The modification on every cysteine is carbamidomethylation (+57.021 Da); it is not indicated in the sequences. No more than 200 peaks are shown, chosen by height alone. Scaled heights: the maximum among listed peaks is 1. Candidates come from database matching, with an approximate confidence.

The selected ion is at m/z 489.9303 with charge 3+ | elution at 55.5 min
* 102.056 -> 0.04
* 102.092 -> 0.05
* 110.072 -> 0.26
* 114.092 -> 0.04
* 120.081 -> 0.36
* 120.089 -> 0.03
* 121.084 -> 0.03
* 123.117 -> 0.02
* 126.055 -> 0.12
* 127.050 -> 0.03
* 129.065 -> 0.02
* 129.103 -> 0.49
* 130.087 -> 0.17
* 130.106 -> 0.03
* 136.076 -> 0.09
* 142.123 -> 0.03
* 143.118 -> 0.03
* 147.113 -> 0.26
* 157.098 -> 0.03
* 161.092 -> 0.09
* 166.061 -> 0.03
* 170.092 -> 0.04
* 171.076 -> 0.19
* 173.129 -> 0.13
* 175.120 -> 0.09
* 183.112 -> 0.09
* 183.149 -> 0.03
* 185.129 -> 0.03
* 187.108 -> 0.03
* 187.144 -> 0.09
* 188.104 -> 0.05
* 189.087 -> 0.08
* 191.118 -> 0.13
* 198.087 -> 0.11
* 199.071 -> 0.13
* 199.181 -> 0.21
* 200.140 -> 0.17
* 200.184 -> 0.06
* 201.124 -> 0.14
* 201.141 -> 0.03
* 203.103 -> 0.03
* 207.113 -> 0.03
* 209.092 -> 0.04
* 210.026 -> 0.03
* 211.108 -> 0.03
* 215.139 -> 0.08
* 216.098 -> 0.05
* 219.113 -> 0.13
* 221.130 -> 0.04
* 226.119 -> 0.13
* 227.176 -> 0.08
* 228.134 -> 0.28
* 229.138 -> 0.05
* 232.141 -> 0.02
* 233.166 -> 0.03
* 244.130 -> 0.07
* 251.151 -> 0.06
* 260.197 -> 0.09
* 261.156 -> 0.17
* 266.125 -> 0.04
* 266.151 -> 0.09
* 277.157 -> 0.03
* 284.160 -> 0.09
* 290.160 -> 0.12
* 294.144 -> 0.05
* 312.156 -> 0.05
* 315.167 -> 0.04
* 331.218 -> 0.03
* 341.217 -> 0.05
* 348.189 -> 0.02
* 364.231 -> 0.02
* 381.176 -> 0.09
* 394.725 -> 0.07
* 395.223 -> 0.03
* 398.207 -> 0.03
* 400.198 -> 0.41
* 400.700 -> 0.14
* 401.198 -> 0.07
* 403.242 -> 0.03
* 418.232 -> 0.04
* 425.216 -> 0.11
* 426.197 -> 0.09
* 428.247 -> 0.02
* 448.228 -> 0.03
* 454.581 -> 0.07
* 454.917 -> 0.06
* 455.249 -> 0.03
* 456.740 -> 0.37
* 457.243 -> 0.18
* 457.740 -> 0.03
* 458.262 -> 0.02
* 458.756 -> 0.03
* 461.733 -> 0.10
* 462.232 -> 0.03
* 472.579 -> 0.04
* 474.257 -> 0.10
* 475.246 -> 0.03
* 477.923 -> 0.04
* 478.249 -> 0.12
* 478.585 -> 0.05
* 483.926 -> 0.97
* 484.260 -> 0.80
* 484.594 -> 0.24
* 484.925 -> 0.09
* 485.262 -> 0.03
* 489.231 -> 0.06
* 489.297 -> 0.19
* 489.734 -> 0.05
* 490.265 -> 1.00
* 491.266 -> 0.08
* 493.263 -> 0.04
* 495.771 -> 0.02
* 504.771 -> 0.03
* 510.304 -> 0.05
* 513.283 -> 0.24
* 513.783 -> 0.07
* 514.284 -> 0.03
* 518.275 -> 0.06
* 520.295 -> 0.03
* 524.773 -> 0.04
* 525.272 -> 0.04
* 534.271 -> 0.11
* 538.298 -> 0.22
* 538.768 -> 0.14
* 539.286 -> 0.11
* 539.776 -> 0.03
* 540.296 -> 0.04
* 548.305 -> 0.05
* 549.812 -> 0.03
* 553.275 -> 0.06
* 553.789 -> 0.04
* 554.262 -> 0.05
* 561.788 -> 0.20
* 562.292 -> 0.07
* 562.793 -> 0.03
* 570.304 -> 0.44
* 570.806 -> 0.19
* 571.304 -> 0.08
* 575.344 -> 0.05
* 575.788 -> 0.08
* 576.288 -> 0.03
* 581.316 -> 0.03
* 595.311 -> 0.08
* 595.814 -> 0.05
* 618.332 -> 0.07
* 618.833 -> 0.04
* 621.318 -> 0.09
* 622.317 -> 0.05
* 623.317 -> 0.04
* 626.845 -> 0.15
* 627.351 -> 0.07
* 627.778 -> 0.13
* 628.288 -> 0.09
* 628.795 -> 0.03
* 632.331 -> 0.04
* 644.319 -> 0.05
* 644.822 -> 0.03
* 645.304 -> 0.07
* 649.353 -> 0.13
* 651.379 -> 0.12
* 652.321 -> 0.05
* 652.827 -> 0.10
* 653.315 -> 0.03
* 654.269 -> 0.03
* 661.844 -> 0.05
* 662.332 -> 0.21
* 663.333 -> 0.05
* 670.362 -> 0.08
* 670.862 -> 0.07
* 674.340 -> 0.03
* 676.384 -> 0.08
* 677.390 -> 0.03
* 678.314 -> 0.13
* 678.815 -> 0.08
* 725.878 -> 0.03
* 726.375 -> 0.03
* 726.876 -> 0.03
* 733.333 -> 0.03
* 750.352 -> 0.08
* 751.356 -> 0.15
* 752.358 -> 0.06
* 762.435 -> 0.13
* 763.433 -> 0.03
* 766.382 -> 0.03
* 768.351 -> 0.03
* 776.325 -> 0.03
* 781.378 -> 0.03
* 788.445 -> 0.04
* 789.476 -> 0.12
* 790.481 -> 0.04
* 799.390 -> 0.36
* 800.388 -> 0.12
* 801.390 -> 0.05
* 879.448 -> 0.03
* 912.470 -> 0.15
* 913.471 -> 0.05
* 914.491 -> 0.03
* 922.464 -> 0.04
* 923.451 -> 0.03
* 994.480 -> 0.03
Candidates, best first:
  QSLNIIHQCLNK - confident
Elemental formula: C62H106N20O19S
Monoisotopic mass: 1466.7664 Da
Bond coverage: 10 of 11
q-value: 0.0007
Measured neutral mass: 1466.769 Da
Interpreted peaks: 110.072 imm H, 129.103 y1-H2O, 130.087 y1-NH3, 130.106 y1-H2O isotope, 147.113 y1, 173.129 int. SL-CO, 183.112 int. SL-H2O, 188.104 a2, 198.087 b2-H2O, 199.071 b2-NH3, 199.181 int. II-CO, 200.140 int. LN-CO, 200.184 int. II-CO isotope, 201.124 int. SL, 201.141 int. LN-CO isotope, 216.098 b2, 227.176 int. II, 228.134 int. LN, 229.138 int. LN isotope, 244.130 y2-NH3, 251.151 int. IH, 261.156 y2, 266.125 int. HQ, 312.156 b3-NH3, 315.167 int. SLN, 341.217 int. LNI, 394.725 b7-H2O^2+, 395.223 b7-H2O^2+ isotope, 400.198 y6^2+, 400.700 y6^2+ isotope, 401.198 y6^2+ 2nd isotope, 418.232 y10^3+, 425.216 b4-H2O, 426.197 b4-NH3, 448.228 y7-NH3^2+, 456.740 y7^2+, 457.243 y7^2+ isotope, 457.740 y7^2+ 2nd isotope, 458.756 b8-H2O^2+, 483.926 parent-H2O^3+, 484.260 parent-H2O^3+ isotope, 484.594 parent-H2O^3+ 2nd isotope, 484.925 parent-H2O^3+ 3rd isotope, 504.771 y8-NH3^2+, 513.283 y8^2+, 513.783 y8^2+ isotope, 514.284 y8^2+ 2nd isotope, 534.271 y4, 538.298 b5-H2O, 538.768 b9-H2O^2+, 539.286 b5-NH3, 561.788 y9-NH3^2+, 562.292 y9-NH3^2+ isotope, 562.793 y9-NH3^2+ 2nd isotope, 570.304 y9^2+, 570.806 y9^2+ isotope, 571.304 y9^2+ 2nd isotope, 595.311 b10-H2O^2+, 595.814 b10-H2O^2+ isotope, 618.332 y10-NH3^2+, 618.833 y10-NH3^2+ isotope, 626.845 y10^2+, 627.351 y10^2+ isotope, 645.304 y5-NH3, 651.379 b6-H2O, 652.827 b11-NH3^2+, 661.844 y11-NH3^2+, 662.332 y5, 663.333 y5 isotope, 670.362 y11^2+, 670.862 y11^2+ isotope, 788.445 b7-H2O, 799.390 y6, 800.388 y6 isotope, 801.390 y6 2nd isotope, 912.470 y7, 913.471 y7 isotope

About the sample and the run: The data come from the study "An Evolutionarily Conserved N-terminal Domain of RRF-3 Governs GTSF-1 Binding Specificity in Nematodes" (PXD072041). The study's record names Caenorhabditis briggsae and Pristionchus pacificus. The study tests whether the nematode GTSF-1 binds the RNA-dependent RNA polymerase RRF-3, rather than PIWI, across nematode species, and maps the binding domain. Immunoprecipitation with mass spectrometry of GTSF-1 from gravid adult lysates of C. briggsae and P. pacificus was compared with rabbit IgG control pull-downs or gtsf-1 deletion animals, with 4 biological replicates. Sample conditions: material: whole animals (gravid adults); genotype: wild type; treatment: IgG control (rabbit IgG); time: adult; extract: immunoprecipitation. Enzymatic digestion was performed using trypsin. MS/MS on Q Exactive Plus, fragmentation by HCD.